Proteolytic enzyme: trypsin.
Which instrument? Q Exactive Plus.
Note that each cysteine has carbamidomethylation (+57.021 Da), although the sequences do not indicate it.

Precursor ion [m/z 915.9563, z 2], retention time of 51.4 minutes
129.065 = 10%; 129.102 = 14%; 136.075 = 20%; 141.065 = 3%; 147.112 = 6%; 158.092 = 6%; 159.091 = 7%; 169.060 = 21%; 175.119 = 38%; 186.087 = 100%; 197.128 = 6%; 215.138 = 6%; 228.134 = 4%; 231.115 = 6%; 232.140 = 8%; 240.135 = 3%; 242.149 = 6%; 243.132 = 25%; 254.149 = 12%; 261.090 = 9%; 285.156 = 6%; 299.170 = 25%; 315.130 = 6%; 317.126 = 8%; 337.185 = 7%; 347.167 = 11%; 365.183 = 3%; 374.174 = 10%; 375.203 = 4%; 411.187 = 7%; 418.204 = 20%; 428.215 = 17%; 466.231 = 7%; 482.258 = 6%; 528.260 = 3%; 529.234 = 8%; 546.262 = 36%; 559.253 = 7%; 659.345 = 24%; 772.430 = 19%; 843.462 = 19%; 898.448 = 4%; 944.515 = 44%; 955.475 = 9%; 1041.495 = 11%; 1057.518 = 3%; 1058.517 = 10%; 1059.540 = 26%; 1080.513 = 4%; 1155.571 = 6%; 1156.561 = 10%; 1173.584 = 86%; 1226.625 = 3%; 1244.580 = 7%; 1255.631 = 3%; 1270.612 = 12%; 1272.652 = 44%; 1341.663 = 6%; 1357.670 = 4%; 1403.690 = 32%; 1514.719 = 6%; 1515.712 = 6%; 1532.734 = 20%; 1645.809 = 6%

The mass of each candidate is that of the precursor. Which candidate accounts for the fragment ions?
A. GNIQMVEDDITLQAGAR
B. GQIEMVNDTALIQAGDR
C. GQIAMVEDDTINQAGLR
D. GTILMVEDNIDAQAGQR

Select B (GQIEMVNDTALIQAGDR).

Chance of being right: 99%
Matched peaks: 175.119: y1 | 347.167: y3 | 418.204: y4 | 546.262: y5 | 659.345: y6 | 772.430: y7 | 843.462: y8 | 944.515: y9 | 1059.540: y10 | 1173.584: y11 | 1272.652: y12 | 1403.690: y13 | 1532.734: y14 | 1645.809: y15 | 186.087: b2 | 299.170: b3 | 428.215: b4 | 559.253: b5 | 529.234: y5-NH3 | 1155.571: y11-H2O | 1156.561: y11-NH3 | 1255.631: y12-NH3 | 1514.719: y14-H2O | 1515.712: y14-NH3 | 169.060: b2-NH3 | 411.187: b4-NH3 | 158.092: a2 | 129.065: AG internal | 215.138: IE-CO internal | 231.115: MV internal | 242.149: QI internal | 243.132: IE internal | 261.090: EM internal | 374.174: IEM internal